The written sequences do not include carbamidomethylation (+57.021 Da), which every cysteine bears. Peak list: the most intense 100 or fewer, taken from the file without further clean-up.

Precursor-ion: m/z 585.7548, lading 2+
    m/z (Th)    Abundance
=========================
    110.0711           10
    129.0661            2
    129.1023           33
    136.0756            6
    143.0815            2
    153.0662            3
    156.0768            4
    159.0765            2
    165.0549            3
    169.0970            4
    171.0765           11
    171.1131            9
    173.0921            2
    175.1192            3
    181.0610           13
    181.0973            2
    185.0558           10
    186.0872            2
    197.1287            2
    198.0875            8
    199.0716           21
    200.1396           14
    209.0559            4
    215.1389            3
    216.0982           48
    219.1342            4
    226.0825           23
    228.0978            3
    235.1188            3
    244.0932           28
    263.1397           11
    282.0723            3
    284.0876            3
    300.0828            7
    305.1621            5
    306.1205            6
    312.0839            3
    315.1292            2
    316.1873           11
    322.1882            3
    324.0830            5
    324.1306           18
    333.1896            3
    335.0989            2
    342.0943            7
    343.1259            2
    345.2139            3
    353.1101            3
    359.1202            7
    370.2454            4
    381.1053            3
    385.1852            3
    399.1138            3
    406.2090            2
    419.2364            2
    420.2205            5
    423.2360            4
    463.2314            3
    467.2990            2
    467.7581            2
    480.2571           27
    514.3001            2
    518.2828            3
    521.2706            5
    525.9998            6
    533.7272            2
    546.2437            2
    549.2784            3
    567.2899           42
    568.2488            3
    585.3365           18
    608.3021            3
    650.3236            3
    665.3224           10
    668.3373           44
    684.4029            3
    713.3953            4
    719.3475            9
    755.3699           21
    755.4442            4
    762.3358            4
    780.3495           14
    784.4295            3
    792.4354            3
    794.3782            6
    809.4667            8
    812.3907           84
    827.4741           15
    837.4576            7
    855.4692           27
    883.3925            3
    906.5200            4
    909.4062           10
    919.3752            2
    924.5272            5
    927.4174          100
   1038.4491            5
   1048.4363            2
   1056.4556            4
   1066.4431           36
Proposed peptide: NEDGSTSGTRF
Reliability: 0.99
PTMs: none; Elemental formula: C46H71N15O21; Cleavages seen: 9 of 10; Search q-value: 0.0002; Taxon: Caenorhabditis elegans; Peptide ends: one end was not made by the enzyme
Fragment matches: internal GT 159.0765, a2 216.0982, b2-18 226.0825, b2 244.0932, y2-17 305.1621, y2 322.1882, b3-17 342.0943, b3 359.1202, b4-17 399.1138, y3-17 406.2090, y3 423.2360, y4-17 463.2314, y4 480.2571, y5-18 549.2784, y5 567.2899, y6-18 650.3236, y6 668.3373, y7 755.3699, y8-18 794.3782, y8 812.3907, y9-18 909.4062, y9 927.4174, y10-18 1038.4491, y10 1056.4556

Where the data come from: organism=Caenorhabditis elegans. The sample: strain: syp-4::ha(ie29); gfp::cosa-1(meIs8); genotype: HA-tagged SYP-4, GFP-tagged COSA-1; material: meiotic nuclei from germline; time: young adult (48 hours after L1); medium: peptone-enriched nematode growth medium with E. coli OP50; treatment: bait: anti-HA antibody (SYP-4::HA); extract: anti-HA immunoprecipitation, in-gel digestion. The digestion used chymotrypsin.